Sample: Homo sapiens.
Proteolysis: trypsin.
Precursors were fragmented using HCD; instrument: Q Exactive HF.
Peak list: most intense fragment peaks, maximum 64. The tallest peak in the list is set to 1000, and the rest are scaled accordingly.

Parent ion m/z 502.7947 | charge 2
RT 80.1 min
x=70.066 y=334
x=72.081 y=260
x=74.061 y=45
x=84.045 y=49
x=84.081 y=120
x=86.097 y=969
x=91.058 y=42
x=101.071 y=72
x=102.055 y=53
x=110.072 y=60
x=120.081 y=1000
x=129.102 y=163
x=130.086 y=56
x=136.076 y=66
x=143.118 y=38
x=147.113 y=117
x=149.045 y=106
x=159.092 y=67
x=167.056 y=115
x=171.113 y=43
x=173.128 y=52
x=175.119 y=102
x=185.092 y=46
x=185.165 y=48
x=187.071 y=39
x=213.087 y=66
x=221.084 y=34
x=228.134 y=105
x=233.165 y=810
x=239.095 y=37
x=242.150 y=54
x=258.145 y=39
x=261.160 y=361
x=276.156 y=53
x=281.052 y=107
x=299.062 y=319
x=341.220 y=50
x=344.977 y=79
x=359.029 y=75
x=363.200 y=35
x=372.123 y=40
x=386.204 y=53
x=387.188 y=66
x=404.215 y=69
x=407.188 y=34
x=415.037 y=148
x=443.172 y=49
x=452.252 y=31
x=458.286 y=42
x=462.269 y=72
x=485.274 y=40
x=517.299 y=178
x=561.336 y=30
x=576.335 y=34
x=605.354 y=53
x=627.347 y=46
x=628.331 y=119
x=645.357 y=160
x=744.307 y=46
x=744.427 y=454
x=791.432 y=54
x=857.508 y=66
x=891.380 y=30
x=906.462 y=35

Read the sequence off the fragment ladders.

The neutral mass is 1003.575 Da for the 2+ precursor at m/z 502.7947.

y ladder as read from the C-terminus, with water plus a proton (19.018) as the base:
y1 147.113: +128.095 = K
y2 276.156: +129.043 = E
y3 404.215: +128.059 = Q
y4 517.299: +113.084 = L/I
y5 645.357: +128.058 = Q
y6 744.427: +99.070 = V
y7 857.508: +113.081 = L/I
From the final y ion to the whole peptide (MH+): 147.07 = F

Peptide matched to the spectrum: FLVQLQEK, computed mass 1003.570 Da. The mass differences alone cannot distinguish L from I.

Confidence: 99%
Peak assignments: y1 at 147.113, y2 at 276.156, y3 at 404.215, y4 at 517.299, y5 at 645.357, y6 at 744.427, y7 at 857.508, b2 at 261.160, y1-18 at 129.102, y1-17 at 130.086, y2-18 at 258.145, y3-18 at 386.204, y3-17 at 387.188, y5-18 at 627.347, y5-17 at 628.331, a2 at 233.165, VQ internal at 228.134, QL internal at 242.150, LVQ internal at 341.220, immonium V at 72.081, immonium E-18 at 84.045, immonium K-17 at 84.081, immonium L/I at 86.097, immonium Q at 101.071, immonium E at 102.055, immonium F at 120.081